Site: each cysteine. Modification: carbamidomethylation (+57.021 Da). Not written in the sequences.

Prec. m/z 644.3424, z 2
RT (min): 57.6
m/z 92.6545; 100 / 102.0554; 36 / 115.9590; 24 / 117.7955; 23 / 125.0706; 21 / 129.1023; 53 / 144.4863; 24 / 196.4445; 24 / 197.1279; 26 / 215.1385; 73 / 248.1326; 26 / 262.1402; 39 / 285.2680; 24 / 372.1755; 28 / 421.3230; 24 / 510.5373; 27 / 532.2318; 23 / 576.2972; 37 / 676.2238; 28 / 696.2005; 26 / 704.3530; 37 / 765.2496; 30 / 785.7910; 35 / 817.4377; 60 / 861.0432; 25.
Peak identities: 262.1402 -> y2 | 576.2972 -> y5 | 704.3530 -> y6 | 817.4377 -> y7 | 372.1755 -> b3 | 129.1023 -> y1-H2O | 102.0554 -> a1 | 215.1385 -> a2
Putative IDs:
1) ELEVLQSQVDK, confident, 99%
Mods: none; Chemical formula: C55H94N14O21; Calculated monoisotopic mass: 1286.6718 Da; Error: -1.2 ppm; Explained intensity: 41%; Bonds covered: 5 of 10; Protein match: CAP-Gly domain containing linker protein 1 (CLIP1, A0A671VVG4); Organism: Sparus aurata; Stretches of unproven order: E1-E3, S7-V9, D10-K11

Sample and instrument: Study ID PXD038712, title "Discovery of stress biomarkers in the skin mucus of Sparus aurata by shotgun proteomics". Taxonomy: Sparus aurata. Enzyme: trypsin. Recorded on Q Exactive.